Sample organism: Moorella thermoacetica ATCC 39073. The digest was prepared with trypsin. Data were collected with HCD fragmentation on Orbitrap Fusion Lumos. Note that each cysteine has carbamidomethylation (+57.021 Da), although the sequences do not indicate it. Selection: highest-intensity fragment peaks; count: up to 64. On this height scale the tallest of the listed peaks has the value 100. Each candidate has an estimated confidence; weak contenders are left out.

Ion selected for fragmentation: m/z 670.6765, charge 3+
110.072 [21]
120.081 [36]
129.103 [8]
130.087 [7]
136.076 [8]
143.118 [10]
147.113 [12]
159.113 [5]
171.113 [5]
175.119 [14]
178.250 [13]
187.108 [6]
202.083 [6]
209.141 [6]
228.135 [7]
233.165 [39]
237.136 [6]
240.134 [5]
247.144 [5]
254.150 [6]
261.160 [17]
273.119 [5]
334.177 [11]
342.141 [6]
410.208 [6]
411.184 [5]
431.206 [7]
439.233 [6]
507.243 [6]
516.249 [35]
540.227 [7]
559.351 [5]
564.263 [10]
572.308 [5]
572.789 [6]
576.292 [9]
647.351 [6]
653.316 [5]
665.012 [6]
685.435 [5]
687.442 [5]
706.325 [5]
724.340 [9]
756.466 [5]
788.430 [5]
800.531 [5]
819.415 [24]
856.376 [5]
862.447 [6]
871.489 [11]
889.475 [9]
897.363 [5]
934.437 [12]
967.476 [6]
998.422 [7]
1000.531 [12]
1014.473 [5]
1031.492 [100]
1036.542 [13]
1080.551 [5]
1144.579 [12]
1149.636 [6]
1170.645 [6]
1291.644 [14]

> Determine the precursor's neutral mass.
2009.008 Da. Working: subtract the proton mass 1.00728 from the m/z, then multiply by 3.

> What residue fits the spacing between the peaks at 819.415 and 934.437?
The observed gap, 115.022, agrees with the residue mass of aspartate (D), 115.027.

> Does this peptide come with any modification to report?
None.

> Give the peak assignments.
175.119 y1 | 439.233 y3 | 576.292 y4 | 819.415 y7 | 410.208 y7(2+) | 934.437 y8 | 1031.492 y9 | 516.249 y9(2+) | 1144.579 y10 | 572.789 y10(2+) | 1291.644 y11 | 261.160 b2 | 1014.473 y9-NH3 | 507.243 y9-H2O(2+) | 233.165 a2 | 159.113 int. SV-CO | 187.108 int. SV | 202.083 int. NS | 209.141 int. VH-CO | 237.136 int. VH | 247.144 int. VF | 273.119 int. NSA | 334.177 int. SVF | 110.072 immonium H | 120.081 immonium F | 136.076 immonium Y

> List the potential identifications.
#1 LFNSASVFLPDGSVHTYR (99%)
Likely also present: GLGLEDAGITLGPK (2+, m/z 670.88): 147.113 y1 | 171.113 b2 | 228.135 b3 | 756.466 y8 | 871.489 y9 | 1000.531 y10 | 1170.645 y12